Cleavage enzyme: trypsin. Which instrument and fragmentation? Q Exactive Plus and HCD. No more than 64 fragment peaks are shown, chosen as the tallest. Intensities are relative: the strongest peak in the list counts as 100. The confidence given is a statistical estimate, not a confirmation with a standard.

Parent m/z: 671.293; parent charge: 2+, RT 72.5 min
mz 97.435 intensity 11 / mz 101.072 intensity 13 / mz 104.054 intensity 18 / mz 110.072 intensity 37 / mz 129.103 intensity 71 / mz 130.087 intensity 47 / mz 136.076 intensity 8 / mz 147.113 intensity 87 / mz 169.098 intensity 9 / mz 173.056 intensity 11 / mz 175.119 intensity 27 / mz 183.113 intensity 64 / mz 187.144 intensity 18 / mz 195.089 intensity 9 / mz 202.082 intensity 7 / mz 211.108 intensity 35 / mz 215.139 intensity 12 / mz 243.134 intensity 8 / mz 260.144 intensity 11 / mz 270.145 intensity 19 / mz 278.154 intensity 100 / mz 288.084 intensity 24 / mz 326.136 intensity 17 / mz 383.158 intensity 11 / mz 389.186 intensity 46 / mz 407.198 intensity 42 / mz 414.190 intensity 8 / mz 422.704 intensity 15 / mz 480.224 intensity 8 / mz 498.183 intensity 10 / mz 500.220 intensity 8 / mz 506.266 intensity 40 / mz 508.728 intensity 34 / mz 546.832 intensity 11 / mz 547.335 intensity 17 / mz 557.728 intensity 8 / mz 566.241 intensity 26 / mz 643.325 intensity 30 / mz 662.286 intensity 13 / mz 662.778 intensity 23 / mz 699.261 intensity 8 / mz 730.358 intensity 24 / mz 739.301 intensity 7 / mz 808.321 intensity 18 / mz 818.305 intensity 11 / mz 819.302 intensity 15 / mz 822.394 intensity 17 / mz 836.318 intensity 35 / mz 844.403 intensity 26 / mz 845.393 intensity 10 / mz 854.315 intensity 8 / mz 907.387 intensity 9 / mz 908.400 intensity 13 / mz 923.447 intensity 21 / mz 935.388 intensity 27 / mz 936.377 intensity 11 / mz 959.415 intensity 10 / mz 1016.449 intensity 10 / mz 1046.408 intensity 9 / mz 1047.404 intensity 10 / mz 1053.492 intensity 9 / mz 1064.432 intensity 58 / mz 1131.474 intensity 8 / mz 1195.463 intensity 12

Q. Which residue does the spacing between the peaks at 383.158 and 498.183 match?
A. A residue mass of 115.027, that of aspartate (D), matches the observed gap of 115.025.

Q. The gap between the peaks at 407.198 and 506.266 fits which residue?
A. Here the gap is 99.068, a match for valine (V) with its residue mass of 99.068.

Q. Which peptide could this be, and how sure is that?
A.
1. [Gln->pyro-Glu]-QVDGDNSHVEMK (very strong)

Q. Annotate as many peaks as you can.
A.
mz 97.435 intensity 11 n/a / mz 101.072 intensity 13 immonium Q / mz 104.054 intensity 18 immonium M / mz 110.072 intensity 37 immonium H / mz 129.103 intensity 71 y1-H2O / mz 130.087 intensity 47 y1-NH3 / mz 136.076 intensity 8 n/a / mz 147.113 intensity 87 y1 / mz 169.098 intensity 9 n/a / mz 173.056 intensity 11 DG internal / mz 175.119 intensity 27 n/a / mz 183.113 intensity 64 a2 / mz 187.144 intensity 18 n/a / mz 195.089 intensity 9 n/a / mz 202.082 intensity 7 NS internal / mz 211.108 intensity 35 b2 / mz 215.139 intensity 12 n/a / mz 243.134 intensity 8 n/a / mz 260.144 intensity 11 y2-H2O / mz 270.145 intensity 19 n/a / mz 278.154 intensity 100 y2 / mz 288.084 intensity 24 DGD internal / mz 326.136 intensity 17 b3 / mz 383.158 intensity 11 b4 / mz 389.186 intensity 46 y3-H2O / mz 407.198 intensity 42 y3 / mz 414.190 intensity 8 y7-NH3^2+ / mz 422.704 intensity 15 y7^2+ / mz 480.224 intensity 8 n/a / mz 498.183 intensity 10 b5 / mz 500.220 intensity 8 y9-NH3^2+ / mz 506.266 intensity 40 y4 / mz 508.728 intensity 34 y9^2+ / mz 546.832 intensity 11 n/a / mz 547.335 intensity 17 n/a / mz 557.728 intensity 8 y10-NH3^2+ / mz 566.241 intensity 26 y10^2+ / mz 643.325 intensity 30 y5 / mz 662.286 intensity 13 prec-H2O^2+ / mz 662.778 intensity 23 prec-NH3^2+ / mz 699.261 intensity 8 b7 / mz 730.358 intensity 24 y6 / mz 739.301 intensity 7 n/a / mz 808.321 intensity 18 a8 / mz 818.305 intensity 11 b8-H2O / mz 819.302 intensity 15 n/a / mz 822.394 intensity 17 n/a / mz 836.318 intensity 35 b8 / mz 844.403 intensity 26 y7 / mz 845.393 intensity 10 n/a / mz 854.315 intensity 8 n/a / mz 907.387 intensity 9 a9 / mz 908.400 intensity 13 n/a / mz 923.447 intensity 21 n/a / mz 935.388 intensity 27 b9 / mz 936.377 intensity 11 n/a / mz 959.415 intensity 10 n/a / mz 1016.449 intensity 10 y9 / mz 1046.408 intensity 9 n/a / mz 1047.404 intensity 10 b10-NH3 / mz 1053.492 intensity 9 n/a / mz 1064.432 intensity 58 b10 / mz 1131.474 intensity 8 y10 / mz 1195.463 intensity 12 b11

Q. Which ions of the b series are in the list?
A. b2, b3, b4, b5, b7, b8, b9, b10 and b11.

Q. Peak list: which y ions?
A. y1, y2, y3, y4, y5, y6, y7, y9 and y10.

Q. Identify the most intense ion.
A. At m/z 278.154 the ion is y2, which denotes the last 2 residues (MK), charge 1+.